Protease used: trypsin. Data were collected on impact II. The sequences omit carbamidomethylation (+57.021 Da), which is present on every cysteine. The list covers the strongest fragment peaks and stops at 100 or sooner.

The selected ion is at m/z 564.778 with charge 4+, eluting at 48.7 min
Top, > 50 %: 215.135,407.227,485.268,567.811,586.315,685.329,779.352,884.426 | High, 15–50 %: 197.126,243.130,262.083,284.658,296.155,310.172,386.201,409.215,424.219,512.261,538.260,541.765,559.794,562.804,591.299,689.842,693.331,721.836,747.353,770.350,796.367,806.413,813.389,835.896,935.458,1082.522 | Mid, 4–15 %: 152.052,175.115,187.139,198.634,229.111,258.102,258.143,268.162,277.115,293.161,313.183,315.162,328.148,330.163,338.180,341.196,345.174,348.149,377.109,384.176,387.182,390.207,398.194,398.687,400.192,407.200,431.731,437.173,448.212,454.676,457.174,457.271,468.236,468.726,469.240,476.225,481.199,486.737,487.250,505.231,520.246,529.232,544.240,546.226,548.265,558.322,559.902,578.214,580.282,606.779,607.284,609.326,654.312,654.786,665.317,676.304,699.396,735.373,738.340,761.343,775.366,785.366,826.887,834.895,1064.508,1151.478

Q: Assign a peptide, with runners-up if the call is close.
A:
- KADAVTLDGGM[Oxidation]VFEAGRDPYK (99%)

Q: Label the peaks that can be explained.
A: internal-GGM[Oxidation] (262.08), b6-H2O++ (284.66), y2 (310.17), b3 (315.16), internal-TLD (330.16), b7-H2O++ (341.20), internal-DGGM[Oxidation] (377.11), b4 (386.20), y3-NH3 (390.21), internal-AGRD (400.19), y3 (407.23), a5 (457.27), y8++ (468.24), b5 (485.27), y4-NH3 (505.23), b11++ (538.26), y9++ (541.77), a6 (558.32), b6 (586.32), y10++ (591.30), y13-CH4SO++ (689.84), y12++ (693.33), b7 (699.40), y13++ (721.84), y6 (735.37), y14-CH4SO++ (747.35), y14-H2O++ (770.35), y14++ (779.35), y7 (806.41), y15-H2O++ (826.89), y15++ (835.90), y8 (935.46), y20++ (1064.51), y9 (1082.52)
Another precursor seems to contribute: ELAQFEAYR, 2+, precursor 563.78. Ions: y2 (338.18), y3 (409.22), y5 (685.33), y6 (813.39), y7 (884.43)